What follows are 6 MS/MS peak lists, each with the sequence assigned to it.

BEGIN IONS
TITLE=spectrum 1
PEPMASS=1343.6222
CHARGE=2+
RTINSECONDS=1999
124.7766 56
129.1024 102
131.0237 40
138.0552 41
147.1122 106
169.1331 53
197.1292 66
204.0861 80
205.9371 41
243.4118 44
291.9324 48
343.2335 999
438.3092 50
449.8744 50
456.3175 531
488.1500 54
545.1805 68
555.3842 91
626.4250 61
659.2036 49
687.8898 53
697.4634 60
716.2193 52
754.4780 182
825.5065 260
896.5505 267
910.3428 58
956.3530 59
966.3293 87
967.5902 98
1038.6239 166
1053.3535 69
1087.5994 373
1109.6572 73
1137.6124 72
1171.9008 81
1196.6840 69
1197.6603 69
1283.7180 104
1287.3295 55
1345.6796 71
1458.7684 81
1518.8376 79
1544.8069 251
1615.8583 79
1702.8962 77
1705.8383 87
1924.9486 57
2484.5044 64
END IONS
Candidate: SGGGSC(+57.02)GGGGSYSASSSSSAAAAAGAAVLPVK
Estimated confidence: near certain, 99%
Next best: -
Bond coverage: 17 of 31
Observed mass: 2685.230 Da
Identified fragments: 147.1122 y1+, 343.2335 y3+, 456.3175 y4+, 555.3842 y5+, 626.4250 y6+, 697.4634 y7+, 754.4780 y8+, 825.5065 y9+, 896.5505 y10+, 967.5902 y11+, 1038.6239 y12+, 1109.6572 y13+, 1196.6840 y14+, 1283.7180 y15+, 1544.8069 y18+, 1615.8583 y19+, 1702.8962 y20+, 129.1024 y1-H2O+, 438.3092 y4-H2O+, 488.1500 b6-H2O+, 545.1805 b7-H2O+, 966.3293 b12-H2O+, 1053.3535 b13-H2O+, 169.1331 internal-PV-CO, 197.1292 internal-PV

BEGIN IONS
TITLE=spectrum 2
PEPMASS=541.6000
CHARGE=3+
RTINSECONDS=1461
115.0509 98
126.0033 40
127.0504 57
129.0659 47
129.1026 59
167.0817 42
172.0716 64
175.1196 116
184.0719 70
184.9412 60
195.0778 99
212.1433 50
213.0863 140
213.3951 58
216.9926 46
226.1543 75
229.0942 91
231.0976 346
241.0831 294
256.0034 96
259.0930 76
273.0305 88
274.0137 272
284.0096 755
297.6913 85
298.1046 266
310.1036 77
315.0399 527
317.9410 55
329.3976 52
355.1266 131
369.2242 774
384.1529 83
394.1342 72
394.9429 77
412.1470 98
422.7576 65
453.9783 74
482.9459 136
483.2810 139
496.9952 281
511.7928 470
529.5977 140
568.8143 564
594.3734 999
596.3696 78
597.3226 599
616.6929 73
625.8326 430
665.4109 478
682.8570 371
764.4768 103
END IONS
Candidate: EEGGGGGGGGGSVAPKPPR
Estimated confidence: near certain, 99%
Next best: -
Bond coverage: 11 of 18
Observed mass: 1621.778 Da
Identified fragments: 175.1196 y1+, 369.2242 y3+, 594.3734 y5+, 297.6913 y5++, 665.4109 y6+, 764.4768 y7+, 483.2810 y10++, 511.7928 y11++, 568.8143 y13++, 597.3226 y14++, 625.8326 y15++, 682.8570 y17++, 259.0930 b2+, 241.0831 b2-H2O+, 298.1046 b3-H2O+, 355.1266 b4-H2O+, 412.1470 b5-H2O+, 231.0976 a2+, 115.0509 internal-GG, 172.0716 internal-GGG, 226.1543 internal-PK, 229.0942 internal-GGGG

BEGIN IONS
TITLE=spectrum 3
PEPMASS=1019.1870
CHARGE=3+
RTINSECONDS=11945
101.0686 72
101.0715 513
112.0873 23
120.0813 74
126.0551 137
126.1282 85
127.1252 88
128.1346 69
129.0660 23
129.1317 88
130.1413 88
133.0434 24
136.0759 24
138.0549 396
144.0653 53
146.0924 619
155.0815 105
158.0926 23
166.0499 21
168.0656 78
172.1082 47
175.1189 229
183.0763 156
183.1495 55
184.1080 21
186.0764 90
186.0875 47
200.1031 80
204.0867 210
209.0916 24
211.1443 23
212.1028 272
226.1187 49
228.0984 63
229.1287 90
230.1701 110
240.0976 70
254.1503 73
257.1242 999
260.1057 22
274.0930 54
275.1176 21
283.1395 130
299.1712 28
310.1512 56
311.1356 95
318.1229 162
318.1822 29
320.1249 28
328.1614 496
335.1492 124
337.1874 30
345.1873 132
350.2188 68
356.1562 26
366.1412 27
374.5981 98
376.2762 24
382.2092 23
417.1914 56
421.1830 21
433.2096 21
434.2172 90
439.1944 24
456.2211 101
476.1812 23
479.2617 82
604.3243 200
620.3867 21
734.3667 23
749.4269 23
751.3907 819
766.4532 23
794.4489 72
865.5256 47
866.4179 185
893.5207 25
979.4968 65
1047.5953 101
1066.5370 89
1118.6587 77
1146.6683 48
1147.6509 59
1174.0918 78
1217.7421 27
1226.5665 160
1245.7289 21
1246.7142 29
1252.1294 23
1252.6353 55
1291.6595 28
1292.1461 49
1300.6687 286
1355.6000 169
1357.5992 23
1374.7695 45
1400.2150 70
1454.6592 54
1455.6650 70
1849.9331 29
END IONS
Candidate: RAQAQPGVPLGELGQVVEC(+57.02)SLDFGLVC(+57.02)R
Estimated confidence: very likely, 90%
Next best: -
Bond coverage: 12 of 27
Observed mass: 3054.539 Da
Identified fragments: 175.1189 y1+, 335.1492 y2+, 434.2172 y3+, 604.3243 y5+, 751.3907 y6+, 866.4179 y7+, 979.4968 y8+, 1066.5370 y9+, 1226.5665 y10+, 1355.6000 y11+, 1454.6592 y12+, 1174.0918 y21++, 158.0926 y1-NH3+, 318.1229 y2-NH3+, 417.1914 y3-NH3+, 734.3667 y6-NH3+, 254.1503 internal-PGV, 283.1395 internal-QPG, 299.1712 internal-LGQ, 318.1822 internal-FGL, 320.1249 internal-DFG, 328.1614 internal-QAQ, 382.2092 internal-QPGV, 433.2096 internal-LDFG, 476.1812 internal-VEC(+57.02)S, 101.0715 immonium Q, 112.0873 immonium R-NH3, 120.0813 immonium F, 133.0434 immonium C(cam), 1455.6650 y12+ M+1

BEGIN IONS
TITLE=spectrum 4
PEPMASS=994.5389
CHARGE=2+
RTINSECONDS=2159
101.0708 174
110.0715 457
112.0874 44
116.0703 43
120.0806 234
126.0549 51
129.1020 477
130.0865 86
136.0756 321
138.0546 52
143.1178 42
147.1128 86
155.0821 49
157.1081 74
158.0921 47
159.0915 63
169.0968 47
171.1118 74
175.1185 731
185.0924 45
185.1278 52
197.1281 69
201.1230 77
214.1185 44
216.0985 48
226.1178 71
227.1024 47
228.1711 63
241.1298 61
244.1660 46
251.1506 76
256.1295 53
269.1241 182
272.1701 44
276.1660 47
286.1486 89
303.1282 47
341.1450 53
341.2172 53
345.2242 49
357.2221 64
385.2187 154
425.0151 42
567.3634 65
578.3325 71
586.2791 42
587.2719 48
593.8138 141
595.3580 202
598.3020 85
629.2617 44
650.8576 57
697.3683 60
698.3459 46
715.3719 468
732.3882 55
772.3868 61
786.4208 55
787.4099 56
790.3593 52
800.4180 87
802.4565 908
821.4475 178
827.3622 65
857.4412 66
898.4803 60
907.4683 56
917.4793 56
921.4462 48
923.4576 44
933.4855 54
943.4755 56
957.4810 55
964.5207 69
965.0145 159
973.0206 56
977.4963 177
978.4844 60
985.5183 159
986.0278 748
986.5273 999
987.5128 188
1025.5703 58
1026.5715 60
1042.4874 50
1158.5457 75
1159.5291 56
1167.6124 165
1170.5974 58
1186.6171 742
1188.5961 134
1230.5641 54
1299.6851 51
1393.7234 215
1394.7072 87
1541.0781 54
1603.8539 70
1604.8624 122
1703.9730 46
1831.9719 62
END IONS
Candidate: REVPIPEHIDIYHLTR
Estimated confidence: near certain, 99%
Next best: -
Bond coverage: 11 of 15
Observed mass: 1987.063 Da
Identified fragments: 175.1185 y1+, 276.1660 y2+, 802.4565 y6+, 917.4793 y7+, 1167.6124 y9+, 1393.7234 y11+, 697.3683 y11++, 1603.8539 y13+, 1831.9719 y15+, 286.1486 b2+, 385.2187 b3+, 595.3580 b5+, 821.4475 b7+, 1186.6171 b10+, 593.8138 b10++, 1299.6851 b11+, 800.4180 b13++, 907.4683 b15++, 157.1081 y1-H2O+, 158.0921 y1-NH3+, 269.1241 b2-NH3+, 578.3325 b5-NH3+, 898.4803 b15-H2O++, 357.2221 a3+, 567.3634 a5+, 985.5183 precursor-H2O++, 986.0278 precursor-NH3++, 197.1281 internal-VP, 227.1024 internal-PE, 251.1506 internal-HI, 110.0715 immonium H, 112.0874 immonium R-NH3, 136.0756 immonium Y, 986.5273 precursor-NH3++ M+1, 1604.8624 y13+ M+1

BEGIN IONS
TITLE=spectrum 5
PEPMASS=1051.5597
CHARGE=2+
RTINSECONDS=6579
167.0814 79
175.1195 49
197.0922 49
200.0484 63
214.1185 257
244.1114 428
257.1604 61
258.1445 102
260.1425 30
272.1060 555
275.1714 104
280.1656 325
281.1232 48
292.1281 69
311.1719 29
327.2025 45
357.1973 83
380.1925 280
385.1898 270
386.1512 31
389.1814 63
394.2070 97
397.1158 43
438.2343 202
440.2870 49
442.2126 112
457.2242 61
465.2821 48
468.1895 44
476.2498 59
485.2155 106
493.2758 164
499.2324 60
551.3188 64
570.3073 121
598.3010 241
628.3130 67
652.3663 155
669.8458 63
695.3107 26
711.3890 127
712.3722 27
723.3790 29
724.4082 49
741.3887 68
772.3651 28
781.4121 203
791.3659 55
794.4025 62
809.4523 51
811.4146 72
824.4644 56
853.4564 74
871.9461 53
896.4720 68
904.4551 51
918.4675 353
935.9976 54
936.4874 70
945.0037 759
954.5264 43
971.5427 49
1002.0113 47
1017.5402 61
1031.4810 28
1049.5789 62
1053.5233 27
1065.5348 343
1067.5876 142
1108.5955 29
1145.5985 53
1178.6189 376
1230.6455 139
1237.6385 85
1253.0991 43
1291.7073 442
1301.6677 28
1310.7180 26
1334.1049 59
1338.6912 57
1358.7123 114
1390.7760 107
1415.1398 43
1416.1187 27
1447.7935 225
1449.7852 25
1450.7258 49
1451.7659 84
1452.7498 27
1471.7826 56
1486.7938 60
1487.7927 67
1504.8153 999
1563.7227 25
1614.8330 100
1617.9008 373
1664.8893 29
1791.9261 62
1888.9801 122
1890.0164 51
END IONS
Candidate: (+42.01)-INQSIGGVILFHETLYQK
Estimated confidence: very likely, 90%
Next best: -
Bond coverage: 13 of 17
Observed mass: 2101.105 Da
Identified fragments: 275.1714 y2+, 438.2343 y3+, 551.3188 y4+, 652.3663 y5+, 781.4121 y6+, 918.4675 y7+, 1065.5348 y8+, 1178.6189 y9+, 1291.7073 y10+, 1390.7760 y11+, 1447.7935 y12+, 1504.8153 y13+, 1617.9008 y14+, 809.4523 y14++, 1664.8893 b15+, 257.1604 y2-H2O+, 258.1445 y2-NH3+, 1486.7938 y13-H2O+, 1487.7927 y13-NH3+, 380.1925 b3-H2O+, 794.4025 b8-NH3+, 214.1185 internal-GGV, 327.2025 internal-IGGV

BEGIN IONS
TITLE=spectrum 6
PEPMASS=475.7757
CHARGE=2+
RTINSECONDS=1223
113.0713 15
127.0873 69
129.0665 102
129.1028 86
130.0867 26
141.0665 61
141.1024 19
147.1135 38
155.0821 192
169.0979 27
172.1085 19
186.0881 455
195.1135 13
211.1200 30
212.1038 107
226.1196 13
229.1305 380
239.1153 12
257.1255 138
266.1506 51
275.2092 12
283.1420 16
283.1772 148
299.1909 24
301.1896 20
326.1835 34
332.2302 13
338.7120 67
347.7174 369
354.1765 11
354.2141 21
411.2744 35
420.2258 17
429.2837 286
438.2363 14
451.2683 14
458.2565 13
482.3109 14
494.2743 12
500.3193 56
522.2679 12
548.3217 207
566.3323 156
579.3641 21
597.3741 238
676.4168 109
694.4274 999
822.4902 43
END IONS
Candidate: GAGAPPAPGKK
Estimated confidence: near certain, 99%
Next best: -
Bond coverage: 9 of 10
Observed mass: 949.537 Da
Identified fragments: 147.1135 y1+, 275.2092 y2+, 332.2302 y3+, 429.2837 y4+, 500.3193 y5+, 597.3741 y6+, 299.1909 y6++, 694.4274 y7+, 347.7174 y7++, 822.4902 y9+, 129.0665 b2+, 186.0881 b3+, 257.1255 b4+, 354.1765 b5+, 522.2679 b7+, 129.1028 y1-H2O+, 130.0867 y1-NH3+, 411.2744 y4-H2O+, 239.1153 b4-H2O+, 229.1305 a4+, 326.1835 a5+, 494.2743 a7+, 127.0873 internal-PG-CO, 141.1024 internal-AP-CO, 155.0821 internal-PG, 169.0979 internal-AP, 195.1135 internal-PP, 226.1196 internal-GAP, 266.1506 internal-APP, 283.1772 internal-PGK, 354.2141 internal-APGK, 420.2258 internal-PPAPG, 451.2683 internal-PAPGK, 548.3217 internal-PPAPGK

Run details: Origin (species): Homo sapiens. How were the ions fragmented? By HCD.